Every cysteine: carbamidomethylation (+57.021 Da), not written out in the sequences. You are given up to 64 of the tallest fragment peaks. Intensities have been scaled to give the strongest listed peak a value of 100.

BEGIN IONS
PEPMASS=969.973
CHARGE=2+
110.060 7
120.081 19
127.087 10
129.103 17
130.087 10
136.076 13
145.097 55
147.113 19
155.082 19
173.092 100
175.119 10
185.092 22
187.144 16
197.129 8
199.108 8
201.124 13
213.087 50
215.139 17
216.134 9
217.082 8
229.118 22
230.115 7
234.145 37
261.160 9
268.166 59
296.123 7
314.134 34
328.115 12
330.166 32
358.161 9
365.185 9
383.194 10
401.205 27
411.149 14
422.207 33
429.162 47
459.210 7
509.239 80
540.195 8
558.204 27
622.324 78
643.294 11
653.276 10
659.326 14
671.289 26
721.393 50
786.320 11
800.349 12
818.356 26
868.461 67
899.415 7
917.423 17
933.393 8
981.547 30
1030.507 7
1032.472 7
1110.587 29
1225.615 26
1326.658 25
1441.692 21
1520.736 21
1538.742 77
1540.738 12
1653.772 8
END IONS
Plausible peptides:
1. ATLDPDTDELFVLSGMSK (prob. 50%)
2. ATIDPDTDELFVLSGMSK (prob. 50%)
Ion assignments, taking the likeliest candidate: [(147.113, "y1"), (234.145, "y2"), (365.185, "y3"), (422.207, "y4"), (509.239, "y5"), (622.324, "y6"), (721.393, "y7"), (868.461, "y8"), (981.547, "y9"), (1110.587, "y10"), (1225.615, "y11"), (1326.658, "y12"), (1441.692, "y13"), (1538.742, "y14"), (1653.772, "y15"), (173.092, "b2"), (401.205, "b4"), (129.103, "y1-H2O"), (130.087, "y1-NH3"), (216.134, "y2-H2O"), (1520.736, "y14-H2O"), (155.082, "b2-H2O"), (268.166, "b3-H2O"), (383.194, "b4-H2O"), (145.097, "a2"), (185.092, "int(DP-CO)"), (187.144, "int(TL-CO)"), (197.129, "int(TL-H2O)"), (201.124, "int(LS)"), (213.087, "int(DP)"), (215.139, "int(TL)"), (217.082, "int(DT)"), (229.118, "int(LD)"), (261.160, "int(LF)"), (296.123, "int(PDT-H2O)"), (314.134, "int(PDT)"), (328.115, "int(DPD)"), (330.166, "int(TLD)"), (358.161, "int(DEL)"), (429.162, "int(DPDT)"), (459.210, "int(TDEL)"), (558.204, "int(PDTDE)"), (671.289, "int(PDTDEL)"), (120.081, "Imm-F")]

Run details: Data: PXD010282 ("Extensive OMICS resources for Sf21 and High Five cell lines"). Species in the dataset: Spodoptera frugiperda and Trichoplusia ni. Recorded for this sample: strain: Sf21; material: cells; extract: tryptic peptides, high pH reversed-phase prefractionated; method: MaxQuant Andromeda peak list, HCD FTMS. Protease used: trypsin. Where isotope peaks gave a fragment's charge, it was converted to its singly charged m/z.